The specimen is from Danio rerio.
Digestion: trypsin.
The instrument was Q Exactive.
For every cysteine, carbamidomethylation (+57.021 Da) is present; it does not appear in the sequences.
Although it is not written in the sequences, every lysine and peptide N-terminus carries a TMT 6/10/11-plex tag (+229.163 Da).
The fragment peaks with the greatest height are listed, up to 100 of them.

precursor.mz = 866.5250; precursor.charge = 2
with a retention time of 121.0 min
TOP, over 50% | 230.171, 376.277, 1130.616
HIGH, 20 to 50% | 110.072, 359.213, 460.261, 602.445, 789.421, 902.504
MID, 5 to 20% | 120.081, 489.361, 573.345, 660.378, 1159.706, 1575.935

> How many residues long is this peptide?
Its length is 11 residues.

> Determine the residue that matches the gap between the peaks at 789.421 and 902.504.
The gap amounts to 113.083; the matching residue is leucine or isoleucine (L/I) at residue mass 113.084.

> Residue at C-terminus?
Lysine (K).

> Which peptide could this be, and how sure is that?
ETISELLDILK
Certainty: 99%

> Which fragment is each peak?
230.171 [whole tag]; 1130.616 [b8+]; 376.277 [y1+]; 460.261 [b2+]; 602.445 [y3+]; 789.421 [b5+]; 902.504 [b6+]; 359.213 [b1+]; 660.378 [b4+]; 1159.706 [y8+]; 573.345 [b3+]; 489.361 [y2+]

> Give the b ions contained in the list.
b1, b2, b3, b4, b5, b6 and b8.